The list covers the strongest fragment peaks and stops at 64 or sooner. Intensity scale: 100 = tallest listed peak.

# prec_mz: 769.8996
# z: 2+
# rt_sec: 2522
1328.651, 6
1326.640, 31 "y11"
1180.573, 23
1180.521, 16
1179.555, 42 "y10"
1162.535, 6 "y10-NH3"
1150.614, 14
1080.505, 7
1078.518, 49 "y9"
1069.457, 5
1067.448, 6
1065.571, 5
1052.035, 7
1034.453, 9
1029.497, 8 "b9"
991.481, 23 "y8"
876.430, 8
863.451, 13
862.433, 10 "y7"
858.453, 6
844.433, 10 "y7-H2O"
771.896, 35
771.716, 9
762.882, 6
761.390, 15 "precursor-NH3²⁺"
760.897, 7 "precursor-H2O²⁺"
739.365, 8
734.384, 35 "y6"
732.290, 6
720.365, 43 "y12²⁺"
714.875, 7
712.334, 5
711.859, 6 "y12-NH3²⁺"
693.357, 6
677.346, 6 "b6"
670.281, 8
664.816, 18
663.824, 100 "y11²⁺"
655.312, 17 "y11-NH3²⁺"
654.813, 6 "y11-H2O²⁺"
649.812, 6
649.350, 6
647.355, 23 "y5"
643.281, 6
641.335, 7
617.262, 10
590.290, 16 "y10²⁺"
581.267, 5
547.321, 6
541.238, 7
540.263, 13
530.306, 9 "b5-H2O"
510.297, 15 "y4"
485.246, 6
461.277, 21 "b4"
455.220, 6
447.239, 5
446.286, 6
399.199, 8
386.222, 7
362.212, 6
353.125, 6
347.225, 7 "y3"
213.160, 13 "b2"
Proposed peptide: VLFTSEQSHYSIK
Reliability: confident, 99%
PTMs: none | Theoretical neutral mass: 1537.7777 Da | Mass error: +4.5 ppm | Matched intensity: 60% | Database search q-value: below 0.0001 | Protein: Glutamate decarboxylase 1 (GAD1, Q99259) | Location: 283-295 | Organism: Homo sapiens | Termini: one end was not made by the enzyme

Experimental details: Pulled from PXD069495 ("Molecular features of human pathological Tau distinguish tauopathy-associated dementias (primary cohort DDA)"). The sample was obtained from Homo sapiens. Recorded for this sample: material: cerebral cortex; clinical group: Alzheimer disease; extract: sarkosyl-insoluble fraction. Proteolysis: trypsin. Instrument used: timsTOF Pro.